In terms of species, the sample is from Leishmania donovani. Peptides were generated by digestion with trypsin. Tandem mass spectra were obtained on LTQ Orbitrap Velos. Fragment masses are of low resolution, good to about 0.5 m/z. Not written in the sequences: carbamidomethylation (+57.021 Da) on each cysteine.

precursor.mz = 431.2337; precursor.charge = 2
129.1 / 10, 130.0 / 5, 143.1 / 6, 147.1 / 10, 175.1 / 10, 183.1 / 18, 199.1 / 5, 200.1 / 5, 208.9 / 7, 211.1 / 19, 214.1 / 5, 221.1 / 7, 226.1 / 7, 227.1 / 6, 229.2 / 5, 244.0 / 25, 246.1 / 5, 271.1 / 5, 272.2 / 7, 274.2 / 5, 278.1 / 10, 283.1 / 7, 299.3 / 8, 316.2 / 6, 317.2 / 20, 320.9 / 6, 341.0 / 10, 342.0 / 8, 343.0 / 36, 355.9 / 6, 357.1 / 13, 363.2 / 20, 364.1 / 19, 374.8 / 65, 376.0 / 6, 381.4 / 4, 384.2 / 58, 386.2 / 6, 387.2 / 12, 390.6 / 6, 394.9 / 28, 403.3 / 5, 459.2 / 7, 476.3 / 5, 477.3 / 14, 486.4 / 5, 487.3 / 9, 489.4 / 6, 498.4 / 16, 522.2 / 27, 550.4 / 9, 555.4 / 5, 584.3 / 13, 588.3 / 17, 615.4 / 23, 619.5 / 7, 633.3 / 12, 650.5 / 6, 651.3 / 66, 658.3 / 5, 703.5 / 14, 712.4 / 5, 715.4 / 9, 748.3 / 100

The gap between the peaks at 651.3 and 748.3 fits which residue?
It works out to 97.0, which fits proline (P) (residue mass 97.1).

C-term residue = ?
That is lysine (K).

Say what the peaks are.
147.1,y1+
278.1,y2+
522.2,y4+
651.3,y5+
748.3,y6+
374.8,y6++
211.1,b2+
487.3,b4+
584.3,b5+
715.4,b6+
129.1,y1-H2O+
633.3,y5-H2O+
183.1,a2+
459.2,a4+

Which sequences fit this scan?
LPEFPMK
ID confidence: 99%
Close rivals: n/a

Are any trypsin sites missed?
No missed sites.

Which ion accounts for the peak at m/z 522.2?
mz=522.2; ion=y4+; description=the last 4 residues (FPMK), charge 1+